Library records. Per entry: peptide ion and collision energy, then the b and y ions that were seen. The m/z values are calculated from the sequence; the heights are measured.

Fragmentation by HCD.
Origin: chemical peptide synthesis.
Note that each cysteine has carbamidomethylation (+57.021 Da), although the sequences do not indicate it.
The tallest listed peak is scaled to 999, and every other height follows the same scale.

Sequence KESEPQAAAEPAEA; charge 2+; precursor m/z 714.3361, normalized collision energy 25
219.098	100	y2+
258.145	10	b2+
290.135	30	y3+
345.177	10	b3+
387.187	999	y4+
421.206	20	b8++
456.725	40	b9++
474.219	150	b4+
516.230	100	y5+
521.246	70	b10++
569.772	90	b11++
587.267	40	y6+
605.291	110	b12++
658.304	40	y7+
669.812	230	b13++
699.331	50	b6+
729.341	20	y8+
770.368	100	b7+
841.405	100	b8+
912.442	130	b9+
954.453	60	y10+
1041.485	559	b10+
1209.575	60	b12+

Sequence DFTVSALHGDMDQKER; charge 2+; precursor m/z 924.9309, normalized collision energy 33
175.119	200	y1+
263.103	260	b2+
304.162	70	y2+
364.150	420	b3+
432.257	60	y3+
463.219	70	b4+
489.719	20	y8++
550.251	70	b5+
558.249	460	y9++
560.315	470	y4+
614.791	110	y10++
621.288	100	b6+
650.309	130	y11++
675.342	80	y5+
693.825	350	y12++
734.372	70	b7+
743.359	150	y13++
793.883	180	y14++
806.383	330	y6+
867.417	170	y15++
871.431	130	b8+
921.409	130	y7+
928.452	40	b9+
978.431	909	y8+
1043.479	70	b10+
1115.490	999	y9+
1174.520	20	b11+
1228.574	380	y10+
1289.547	80	b12+
1299.611	210	y11+
1386.643	460	y12+
1485.711	80	y13+
1586.759	20	y14+

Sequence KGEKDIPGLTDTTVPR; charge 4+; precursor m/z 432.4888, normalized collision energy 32
136.589	40	y2++
175.119	300	y1+
186.124	30	b2+
272.172	999	y2+
279.648	30	b5++
315.166	40	b3+
336.190	30	b6++
371.240	370	y3+
384.716	10	b7++
413.227	150	b8++
443.261	60	b4+
469.769	110	b9++
472.288	380	y4+
520.293	70	b10++
558.288	70	b5+
573.336	100	y5+
577.806	110	b11++
628.330	20	b12++
671.372	170	b6+
688.362	40	y6+
728.388	20	b14++
771.412	30	y14++
825.446	50	b8+
938.531	60	b9+
1039.578	20	b10+

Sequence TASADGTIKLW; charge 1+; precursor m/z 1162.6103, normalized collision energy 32
173.092	60	b2+
260.124	70	b3+
318.181	120	y2+
446.188	120	b5+
446.276	649	y3+
503.210	140	b6+
559.360	170	y4+
604.257	390	b7+
717.341	160	b8+
845.436	150	b9+
903.493	50	y8+
958.520	999	b10+
990.525	70	y9+

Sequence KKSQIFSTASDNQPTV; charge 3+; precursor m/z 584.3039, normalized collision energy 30
118.086	270	y1+
129.102	230	b2++
219.134	350	y2+
257.197	40	b2+
293.190	30	b5++
316.187	999	y3+
366.724	50	b6++
410.240	40	b7++
460.764	60	b8++
496.282	140	b9++
539.798	80	b10++
597.312	320	b11++
654.333	330	b12++
718.362	939	b13++
732.440	170	b6+
766.889	30	b14++
817.413	110	b15++
819.472	70	b7+
920.520	40	b8+
991.557	70	b9+
1193.616	40	b11+
1307.659	30	b12+
1435.718	30	b13+

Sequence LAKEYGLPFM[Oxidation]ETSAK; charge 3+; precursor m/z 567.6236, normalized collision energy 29
147.113	40	y1+
185.128	20	b2+
305.182	30	y3+
388.221	20	b7++
406.230	50	y4+
415.192	20	y7++
436.747	20	b8++
442.266	20	b4+
463.718	999	y8++
520.260	20	y9++
535.272	80	y5+
605.329	20	b5+
662.351	230	b6+
682.308	190	y6+
758.871	20	y13++
775.435	280	b7+
794.390	20	y14++
829.376	160	y7+
926.429	260	y8+

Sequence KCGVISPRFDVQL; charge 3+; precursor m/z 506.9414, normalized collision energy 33
132.102	360	y1+
260.160	20	y2+
289.133	80	b2+
445.223	80	b4+
449.750	20	b8++
558.307	70	b5+
580.798	999	b10++
587.335	10	y10++
621.324	20	y5+
630.332	340	b11++
645.339	20	b6+
694.361	110	b12++
1160.588	10	b10+
1259.656	20	b11+

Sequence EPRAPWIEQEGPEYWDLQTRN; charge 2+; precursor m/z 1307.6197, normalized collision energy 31
383.204	44	b3+
454.241	22	b4+
631.352	444	y5+
746.379	22	y6+
850.457	44	b7+
979.500	67	b8+
1095.522	67	y8+
1107.558	44	b9+
1194.572	67	y19++
1236.601	67	b10+
1241.593	67	b20++
1243.098	999	y20++
1378.639	111	y11+
1983.887	22	b16+

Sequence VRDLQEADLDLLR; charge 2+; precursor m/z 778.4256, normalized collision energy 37
175.119	789	y1+
256.177	120	b2+
288.203	100	y2+
371.204	250	b3+
401.287	959	y3+
406.717	20	b7++
464.230	60	b8++
484.288	70	b4+
516.314	60	y4+
520.772	10	b9++
578.286	30	b10++
612.346	130	b5+
629.398	639	y5+
728.891	50	y12++
741.389	180	b6+
744.425	100	y6+
812.426	90	b7+
815.462	220	y7+
927.453	739	b8+
944.505	200	y8+
1040.537	60	b9+
1072.563	120	y9+
1155.564	999	b10+
1185.647	160	y10+
1268.648	140	b11+
1300.674	220	y11+
1381.732	70	b12+

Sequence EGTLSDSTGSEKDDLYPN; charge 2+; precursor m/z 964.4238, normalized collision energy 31
133.061	40	y1+
230.114	999	y2+
288.119	60	b3+
393.177	80	y3+
1422.587	20	b14+
1535.671	20	b15+
1698.734	20	b16+

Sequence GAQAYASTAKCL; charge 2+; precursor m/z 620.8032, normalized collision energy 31
129.066	360	b2+
132.102	100	y1+
257.124	999	b3+
292.133	629	y2+
328.162	749	b4+
420.228	460	y3+
491.265	200	y4+
562.262	170	b6+
592.312	210	y5+
679.344	629	y6+
750.381	869	y7+
821.379	70	b9+
913.445	869	y8+
984.482	649	y9+
1109.504	50	b11+